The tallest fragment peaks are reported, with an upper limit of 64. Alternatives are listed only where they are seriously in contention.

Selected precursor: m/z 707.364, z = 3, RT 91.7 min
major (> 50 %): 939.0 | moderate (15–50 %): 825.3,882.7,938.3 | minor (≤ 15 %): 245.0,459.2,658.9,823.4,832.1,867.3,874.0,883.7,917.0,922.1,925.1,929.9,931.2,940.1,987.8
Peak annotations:
m/z 245.0: y2
m/z 459.2: y4
m/z 825.3: y14^2
m/z 882.7: y15^2
m/z 938.3: b17^2
Suggested sequence: GSVLDPNEGIRFRGYTIPE
Chance of being right: 0.90
Molecular formula: C94H146N26O30 | Monoisotopic mass: 2119.0698 Da | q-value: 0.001 | Protein match: Probable citrate synthase, mitochondrial (cit1, Q10306) | Precursor neutral mass: 2119.070 Da | Order not shown by the fragments: G1-L4, P6-Y15, T16-I17, P18-E19

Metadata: The specimen is from Schizosaccharomyces pombe OY26. Sample details: strain: oy26; material: whole cell lysate; extract: in-gel digest with GluC. The sample was digested using Glu-C. MS2 spectra: CID, acquired on LTQ Orbitrap Elite. MS2 resolution: low (0.5 m/z tolerance).